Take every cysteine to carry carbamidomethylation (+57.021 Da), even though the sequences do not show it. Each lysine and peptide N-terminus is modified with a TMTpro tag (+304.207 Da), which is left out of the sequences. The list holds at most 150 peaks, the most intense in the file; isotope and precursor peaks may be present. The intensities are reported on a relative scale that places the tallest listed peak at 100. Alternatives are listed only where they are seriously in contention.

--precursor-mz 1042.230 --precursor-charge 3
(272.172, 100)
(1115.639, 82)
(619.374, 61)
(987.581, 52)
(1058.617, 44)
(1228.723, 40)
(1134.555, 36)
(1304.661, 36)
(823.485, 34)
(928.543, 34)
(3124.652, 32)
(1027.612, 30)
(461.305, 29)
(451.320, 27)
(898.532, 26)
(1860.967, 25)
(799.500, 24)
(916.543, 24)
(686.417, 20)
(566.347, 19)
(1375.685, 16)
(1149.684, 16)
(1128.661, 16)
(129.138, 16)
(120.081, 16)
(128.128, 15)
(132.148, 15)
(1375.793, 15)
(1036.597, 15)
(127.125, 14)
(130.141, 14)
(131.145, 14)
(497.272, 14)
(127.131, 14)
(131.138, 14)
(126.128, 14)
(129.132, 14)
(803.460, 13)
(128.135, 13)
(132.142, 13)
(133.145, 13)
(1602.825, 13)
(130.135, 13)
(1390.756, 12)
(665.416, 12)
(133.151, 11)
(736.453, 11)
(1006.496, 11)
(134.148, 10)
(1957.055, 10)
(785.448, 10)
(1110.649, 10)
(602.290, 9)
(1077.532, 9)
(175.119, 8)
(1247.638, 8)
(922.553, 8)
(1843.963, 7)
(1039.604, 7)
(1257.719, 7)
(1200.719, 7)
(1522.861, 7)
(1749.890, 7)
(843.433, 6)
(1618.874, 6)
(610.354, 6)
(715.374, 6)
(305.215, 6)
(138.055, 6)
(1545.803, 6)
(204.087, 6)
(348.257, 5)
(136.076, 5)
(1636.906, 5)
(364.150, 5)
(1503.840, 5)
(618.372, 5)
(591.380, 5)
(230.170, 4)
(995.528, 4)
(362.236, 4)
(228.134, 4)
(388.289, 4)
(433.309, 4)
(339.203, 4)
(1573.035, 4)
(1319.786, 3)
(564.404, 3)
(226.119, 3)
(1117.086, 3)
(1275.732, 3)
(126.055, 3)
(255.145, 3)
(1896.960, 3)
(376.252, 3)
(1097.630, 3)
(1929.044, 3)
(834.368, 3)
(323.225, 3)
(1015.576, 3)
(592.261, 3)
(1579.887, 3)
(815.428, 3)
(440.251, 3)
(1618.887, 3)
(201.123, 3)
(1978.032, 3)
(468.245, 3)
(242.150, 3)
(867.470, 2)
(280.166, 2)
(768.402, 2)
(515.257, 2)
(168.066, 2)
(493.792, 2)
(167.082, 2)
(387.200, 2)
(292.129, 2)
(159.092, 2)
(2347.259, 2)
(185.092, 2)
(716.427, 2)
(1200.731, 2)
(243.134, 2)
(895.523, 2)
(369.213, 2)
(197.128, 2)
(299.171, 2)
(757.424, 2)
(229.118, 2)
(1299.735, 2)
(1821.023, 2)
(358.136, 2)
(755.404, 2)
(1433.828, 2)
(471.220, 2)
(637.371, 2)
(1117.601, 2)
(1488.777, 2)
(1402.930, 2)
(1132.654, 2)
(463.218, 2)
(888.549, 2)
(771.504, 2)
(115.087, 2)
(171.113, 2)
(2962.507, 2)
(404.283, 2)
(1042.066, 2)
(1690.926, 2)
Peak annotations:
120.08 imm(F)
126.13 tag reporter
127.13 tag reporter
127.13 tag reporter
128.13 tag reporter
128.14 tag reporter
129.13 tag reporter
129.14 tag reporter
130.14 tag reporter
130.14 tag reporter
131.14 tag reporter
131.15 tag reporter
132.14 tag reporter
132.15 tag reporter
133.15 tag reporter
133.15 tag reporter
134.15 tag reporter
136.08 imm(Y)
167.08 internal PS-H2O
171.11 internal GL
175.12 y1
185.09 internal PS
197.13 internal VP
201.12 internal SL
228.13 internal GGL
242.15 internal QL
255.15 y2-NH3
272.17 y2
292.13 internal YQ
299.17 internal GGLA
305.22 cleaved tag
348.26 a1
369.21 internal PSLA
376.25 b1
387.20 y3
440.25 internal PSLAA
497.27 internal PSLAAG
515.26 y4
591.38 a4
602.29 y5
619.37 b4
715.37 y6
716.43 b5
785.45 b6-H2O
803.46 b6
843.43 y7
888.55 a7
898.53 b7-H2O
916.54 b7
987.58 b8
1006.50 y8
1058.62 b9
1077.53 y9
1097.63 b10-H2O
1115.64 b10
1134.56 y10
1200.73 a11
1228.72 b11
1247.64 y11
1304.66 y12
1375.69 y13
1375.79 b12
1488.78 y14
1522.86 b13
1545.80 y15
1579.89 b14
1602.83 y16
1618.89 b15-H2O
1636.91 b15
1749.89 y17
1821.02 b17
1896.96 y18
Top candidate: AGSVPSLAAGLFFGGLAGLGAYQLSQDPR, very strong
Modifications: only the fixed ones | Monoisotopic mass: 3123.6678 Da | Bond coverage: 26 of 28 | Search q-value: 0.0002

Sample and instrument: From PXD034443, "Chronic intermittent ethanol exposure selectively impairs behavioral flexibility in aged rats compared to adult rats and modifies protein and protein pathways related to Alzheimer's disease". The sample was sourced from Rattus norvegicus. Recorded for this sample: material: hippocampus; time: young adult (8 weeks old at start); tmt mix: ethanol gavage and water gavage rats; fraction: 5. The digesting enzyme was trypsin. Instrument | Q Exactive HF.